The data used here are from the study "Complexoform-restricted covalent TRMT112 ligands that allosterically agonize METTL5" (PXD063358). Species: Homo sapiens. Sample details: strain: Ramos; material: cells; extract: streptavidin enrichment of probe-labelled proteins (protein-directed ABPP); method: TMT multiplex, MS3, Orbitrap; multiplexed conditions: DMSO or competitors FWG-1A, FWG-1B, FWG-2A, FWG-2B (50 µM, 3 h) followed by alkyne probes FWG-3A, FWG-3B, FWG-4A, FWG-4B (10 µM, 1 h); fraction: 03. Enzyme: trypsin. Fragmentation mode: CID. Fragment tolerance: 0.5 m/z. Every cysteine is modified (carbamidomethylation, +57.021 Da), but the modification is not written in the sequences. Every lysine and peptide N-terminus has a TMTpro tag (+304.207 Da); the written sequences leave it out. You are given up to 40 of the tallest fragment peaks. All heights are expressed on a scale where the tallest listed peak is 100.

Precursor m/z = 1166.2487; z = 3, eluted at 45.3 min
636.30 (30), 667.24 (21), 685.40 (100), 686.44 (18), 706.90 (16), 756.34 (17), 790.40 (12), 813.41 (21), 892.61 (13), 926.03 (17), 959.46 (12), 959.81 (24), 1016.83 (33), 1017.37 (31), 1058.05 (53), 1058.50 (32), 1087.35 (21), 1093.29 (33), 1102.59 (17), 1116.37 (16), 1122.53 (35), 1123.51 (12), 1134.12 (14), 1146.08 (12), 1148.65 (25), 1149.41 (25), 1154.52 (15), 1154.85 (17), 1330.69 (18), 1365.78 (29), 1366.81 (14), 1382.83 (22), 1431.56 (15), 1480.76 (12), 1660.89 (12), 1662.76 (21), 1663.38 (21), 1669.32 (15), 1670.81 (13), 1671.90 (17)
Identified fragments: y10 at 1382.83, y21^2 at 1431.56, b3 at 636.30, b7^2 at 706.90, b8^2 at 756.34, b9^2 at 813.41, b11^2 at 892.61, b14^2 at 1058.05, b16^2 at 1330.69, b18^3 at 959.81, b20^3 at 1016.83, b22^3 at 1093.29, b23^3 at 1122.53
Peptide candidates:
1. ESDTKNEVNGTSEDIKSEGDTQSN	good
Molecular formula: C124[13C]21H237N33[15N]6O59; Calculated mass: 3495.7270 Da; Precursor mass error: -0.8 ppm; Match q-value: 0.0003; Source protein: Luc7-like protein 3 (LUC7L3, O95232); Location: 409-432; Measured neutral mass: 3495.724 Da; Stretches of unproven order: E1-D3, T4-E7, G10-T11, S12-D14, I15-K16, S17-E18, G19-D20, T21-Q22